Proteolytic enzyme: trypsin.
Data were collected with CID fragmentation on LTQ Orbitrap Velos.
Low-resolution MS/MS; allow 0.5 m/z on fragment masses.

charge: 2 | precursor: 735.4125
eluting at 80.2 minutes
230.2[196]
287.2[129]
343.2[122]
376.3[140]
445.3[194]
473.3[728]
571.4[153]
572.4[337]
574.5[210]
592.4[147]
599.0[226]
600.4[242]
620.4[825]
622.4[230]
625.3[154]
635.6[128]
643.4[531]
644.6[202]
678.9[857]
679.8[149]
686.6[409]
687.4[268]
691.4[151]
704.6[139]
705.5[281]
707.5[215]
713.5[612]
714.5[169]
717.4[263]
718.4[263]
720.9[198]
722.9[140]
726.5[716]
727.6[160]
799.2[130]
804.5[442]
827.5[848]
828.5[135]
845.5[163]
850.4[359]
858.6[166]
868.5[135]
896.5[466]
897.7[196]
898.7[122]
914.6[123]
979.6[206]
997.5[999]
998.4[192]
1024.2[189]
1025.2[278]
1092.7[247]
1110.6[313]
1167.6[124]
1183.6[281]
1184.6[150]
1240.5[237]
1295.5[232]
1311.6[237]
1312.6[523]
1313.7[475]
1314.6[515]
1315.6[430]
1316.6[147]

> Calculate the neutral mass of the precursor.
Computed: 1468.810 Da. Method: (m/z − 1.00728) × 2.

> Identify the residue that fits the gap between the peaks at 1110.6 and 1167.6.
They sit 57.0 apart, and that matches glycine (G) (residue mass 57.0).

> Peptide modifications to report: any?
Affirmative: a TMT 6/10/11-plex tag on the N-terminus.

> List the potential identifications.
[TMT6plex]-GWFLYTLGQR
Confidence: 99%

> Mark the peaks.
b1 287.2, y3-NH3 343.2, a2 445.3, y4 or b2 473.3, y5 574.5, a3 or y9++ 592.4, b3 620.4, parent-H2O++ 726.5, y7 850.4, a5 868.5, b5 896.5, b6-H2O or y8-H2O 979.6, y8 997.5, y8 iso1 998.4, b7-H2O 1092.7, b7 1110.6, b8 1167.6, y9 1183.6, y9 iso1 1184.6

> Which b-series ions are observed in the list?
b1, b3, b5, b7 and b8.